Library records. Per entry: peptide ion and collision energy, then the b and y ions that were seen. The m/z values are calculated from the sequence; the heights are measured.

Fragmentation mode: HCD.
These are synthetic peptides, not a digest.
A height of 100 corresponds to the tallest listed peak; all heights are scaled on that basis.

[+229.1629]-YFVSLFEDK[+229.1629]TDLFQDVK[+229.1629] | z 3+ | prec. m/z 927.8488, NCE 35
{376.276, 48} [y1]
{393.234, 50} [b1]
{475.344, 100} [y2]
{540.302, 50} [b2]
{590.371, 20} [y3]
{639.370, 38} [b3]
{718.430, 20} [y4]
{726.402, 30} [b4]
{776.461, 70} [y9^2+]
{794.445, 14} [b9^2+]
{833.974, 14} [y10^2+]
{839.486, 20} [b5]
{844.969, 8} [b10^2+]
{865.498, 22} [y5]
{898.496, 8} [y11^2+]
{902.482, 76} [b11^2+]
{959.024, 14} [b12^2+]
{972.030, 14} [y12^2+]
{978.582, 46} [y6]
{986.555, 14} [b6]
{1028.572, 6} [y13^2+]
{1032.558, 10} [b13^2+]
{1072.088, 16} [y14^2+]
{1093.609, 12} [y7]
{1096.588, 10} [b14^2+]
{1115.597, 14} [b7]
{1121.622, 14} [y15^2+]
{1154.101, 52} [b15^2+]
{1194.657, 12} [y8]
{1195.156, 20} [y16^2+]
{1203.635, 8} [b16^2+]
{1230.624, 40} [b8]

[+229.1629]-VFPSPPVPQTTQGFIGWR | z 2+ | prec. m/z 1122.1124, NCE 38
{175.119, 8} [y1]
{329.239, 100} [b1]
{361.198, 2} [y2]
{418.220, 5} [y3]
{476.307, 70} [b2]
{531.304, 3} [y4]
{573.360, 5} [b3]
{645.833, 5} [y11^2+]
{660.392, 25} [b4]
{678.372, 1} [y5]
{735.394, 6} [y6]
{757.445, 1} [b5]
{792.420, 22} [y14^2+]
{863.452, 3} [y7]
{953.566, 12} [b7]
{957.997, 2} [y17^2+]
{964.500, 4} [y8]
{1065.548, 3} [y9]
{1193.606, 1} [y10]
{1290.659, 26} [y11]
{1389.727, 2} [y12]
{1486.780, 7} [y13]
{1583.833, 13} [y14]
{1670.865, 3} [y15]
{1767.918, 12} [y16]
{1914.986, 2} [y17]

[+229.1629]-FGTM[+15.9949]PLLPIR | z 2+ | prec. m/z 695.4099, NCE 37
{175.119, 100} [y1]
{377.239, 50} [b1]
{385.256, 38} [y3]
{434.260, 12} [b2]
{535.308, 38} [b3]
{682.343, 38} [b4]
{708.477, 50} [y6]
{1005.564, 12} [b7]

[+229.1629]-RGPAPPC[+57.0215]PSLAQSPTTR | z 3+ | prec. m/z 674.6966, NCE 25
{175.119, 14} [y1]
{276.167, 2} [y2]
{306.195, 10} [b4^2+]
{354.721, 19} [b5^2+]
{386.271, 3} [b1]
{403.248, 13} [b6^2+]
{443.293, 2} [b2]
{474.267, 10} [y4]
{483.263, 100} [b7^2+]
{529.285, 41} [y10^2+]
{531.789, 7} [b8^2+]
{561.299, 19} [y5]
{575.305, 27} [b9^2+]
{611.383, 18} [b4]
{631.847, 37} [b10^2+]
{657.827, 2} [y12^2+]
{667.366, 35} [b11^2+]
{689.358, 20} [y6]
{706.354, 41} [y13^2+]
{731.395, 24} [b12^2+]
{760.395, 33} [y7]
{774.911, 25} [b13^2+]
{818.909, 3} [y16^2+]
{873.479, 12} [y8]
{873.962, 7} [b15^2+]
{924.485, 11} [b16^2+]
{960.511, 7} [y9]
{965.519, 12} [b7]
{1057.564, 57} [y10]
{1149.604, 2} [b9]
{1217.594, 5} [y11]
{1314.647, 7} [y12]
{1411.700, 3} [y13]

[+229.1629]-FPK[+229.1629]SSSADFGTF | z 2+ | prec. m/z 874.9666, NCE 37
{166.086, 5} [y1]
{267.134, 4} [y2]
{377.239, 20} [b1]
{474.291, 1} [b2]
{546.826, 8} [b6^2+]
{582.345, 6} [b7^2+]
{639.858, 100} [b8^2+]
{713.393, 13} [b9^2+]
{741.903, 21} [b10^2+]
{792.427, 6} [b11^2+]
{831.549, 1} [b3]
{1005.613, 1} [b5]
{1092.645, 1} [b6]
{1278.709, 6} [b8]
{1372.695, 10} [y11]

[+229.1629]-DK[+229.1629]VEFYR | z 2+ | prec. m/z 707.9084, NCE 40
{175.119, 100} [y1]
{338.182, 12} [y2]
{345.197, 36} [b1]
{465.787, 66} [b4^2+]
{485.251, 52} [y3]
{535.813, 57} [y6^2+]
{539.321, 21} [b5^2+]
{614.293, 10} [y4]
{620.853, 18} [b6^2+]
{702.455, 19} [b2]
{713.362, 11} [y5]
{801.523, 14} [b3]
{930.566, 33} [b4]
{1070.620, 34} [y6]
{1077.635, 13} [b5]

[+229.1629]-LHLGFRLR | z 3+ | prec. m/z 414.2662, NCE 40
{175.119, 53} [y1]
{240.660, 15} [b2^2+]
{288.203, 14} [y2]
{296.190, 3} [y4^2+]
{297.202, 2} [b3^2+]
{324.701, 4} [y5^2+]
{325.713, 5} [b4^2+]
{343.254, 100} [b1]
{381.243, 5} [y6^2+]
{444.304, 1} [y3]
{449.772, 16} [y7^2+]
{477.298, 2} [b6^2+]
{480.313, 51} [b2]
{591.373, 2} [y4]
{593.397, 2} [b3]
{648.394, 13} [y5]
{650.419, 4} [b4]
{761.478, 10} [y6]
{797.487, 2} [b5]
{898.537, 1} [y7]

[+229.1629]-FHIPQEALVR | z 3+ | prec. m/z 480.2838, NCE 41
{175.119, 31} [y1]
{257.652, 7} [b2^2+]
{274.187, 7} [y2]
{377.239, 92} [b1]
{387.271, 6} [y3]
{406.735, 3} [y7^2+]
{458.309, 24} [y4]
{514.298, 100} [b2]
{587.351, 31} [y5]
{627.382, 11} [b3]
{715.410, 33} [y6]
{812.462, 30} [y7]

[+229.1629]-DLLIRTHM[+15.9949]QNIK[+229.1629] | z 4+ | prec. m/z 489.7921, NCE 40
{345.197, 23} [b1]
{360.224, 6} [b7^3+]
{376.276, 100} [y1]
{409.236, 3} [b8^3+]
{420.779, 17} [b5^2+]
{451.922, 2} [b9^3+]
{458.281, 25} [b2]
{471.303, 12} [b6^2+]
{489.360, 33} [y2]
{489.936, 1} [b10^3+]
{539.832, 85} [b7^2+]
{571.365, 20} [b3]
{603.403, 18} [y3]
{613.350, 8} [b8^2+]
{636.856, 1} [y8^2+]
{677.379, 1} [b9^2+]
{684.449, 7} [b4]
{731.461, 4} [y4]
{941.598, 3} [b6]

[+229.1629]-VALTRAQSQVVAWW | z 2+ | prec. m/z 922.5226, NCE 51
{205.097, 6} [y1]
{329.239, 79} [b1]
{391.176, 2} [y2]
{400.276, 100} [b2]
{485.306, 5} [b7^2+]
{513.360, 68} [b3]
{528.822, 7} [b8^2+]
{592.851, 18} [b9^2+]
{614.407, 27} [b4]
{642.385, 3} [b10^2+]
{770.509, 5} [b5]
{841.546, 8} [b6]
{969.604, 2} [b7]
{1056.636, 7} [b8]
{1184.695, 5} [b9]